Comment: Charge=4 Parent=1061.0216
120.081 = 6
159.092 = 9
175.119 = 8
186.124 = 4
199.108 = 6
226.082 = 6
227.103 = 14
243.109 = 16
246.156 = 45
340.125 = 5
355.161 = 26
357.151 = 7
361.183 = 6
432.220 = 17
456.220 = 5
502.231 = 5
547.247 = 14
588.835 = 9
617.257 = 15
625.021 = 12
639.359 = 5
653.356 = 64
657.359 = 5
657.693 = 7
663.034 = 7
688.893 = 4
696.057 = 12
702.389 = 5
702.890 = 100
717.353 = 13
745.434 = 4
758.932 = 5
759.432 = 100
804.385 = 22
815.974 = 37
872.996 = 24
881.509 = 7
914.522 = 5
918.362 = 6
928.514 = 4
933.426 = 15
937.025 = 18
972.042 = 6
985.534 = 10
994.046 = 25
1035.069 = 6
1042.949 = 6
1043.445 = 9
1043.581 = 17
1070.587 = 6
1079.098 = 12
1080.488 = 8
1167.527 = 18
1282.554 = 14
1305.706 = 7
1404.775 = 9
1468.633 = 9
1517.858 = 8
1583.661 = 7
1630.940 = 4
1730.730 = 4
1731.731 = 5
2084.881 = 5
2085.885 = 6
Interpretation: (+229.16)-SK(+229.16)ETNSAEVLLNQNVAPEQFDWDSFESGLDADAR
Estimated confidence: confident, 99%
Formula: C178[13C]8H284N46[15N]2O65; Calculated monoisotopic mass: 4240.0602 Da; Intensity explained: 89%; Observed mass: 4240.057 Da; Stretches of unproven order: S1-A7, P17-Q19, G28-L29
Peak annotations: b(10)++ (759.432) | b(9)++ (702.890) | b(8)++ (653.356) | y(2) (246.156) | b(11)++ (815.974) | int. PEQ (355.161) | b(14)++ (994.046) | b(12)++ (872.996) | y(8) (804.385) | b(13)++ (937.025) | y(11) (1167.527) | y(4) (432.220) | b(15)++ (1043.581) | int. NQ (243.109) | y(9) (933.426) | int. PEQFD (617.257) | y(12) (1282.554) | y(5) (547.247) | int. PE (227.103) | y(7) (717.353) | b(16)++ (1079.098) | b(14)-NH3++ (985.534) | y(18)++ isotope (1043.445) | y(13) (1468.633) | b(9) (1404.775) | b(7)++ (588.835) | immonium W (159.092) | y(10) (1080.488) | y(1) (175.119) | b(10) (1517.858) | y(14) (1583.661) | int. NQN (357.151) | b(8) (1305.706) | y(18) isotope (2085.885) | int. PE-CO (199.108) | y(3) (361.183) | b(16)-NH3++ (1070.587) | y(18)++ (1042.949) | b(15)-NH3++ (1035.069) | immonium F (120.081) | int. PEQF (502.231) | y(15) isotope (1731.731) | int. NQNV (456.220) | y(18) (2084.881) | y(15) (1730.730) | b(13)-NH3++ (928.514) | b(11) (1630.940)

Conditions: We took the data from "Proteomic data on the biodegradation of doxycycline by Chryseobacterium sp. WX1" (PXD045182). Taxonomy: Chryseobacterium sp. P567. Sample conditions: strain: WX1; material: cells; time: 24 h; medium: doxycycline degradation medium. Protease used: trypsin. Spectra were recorded on Orbitrap Exploris 480 using HCD fragmentation.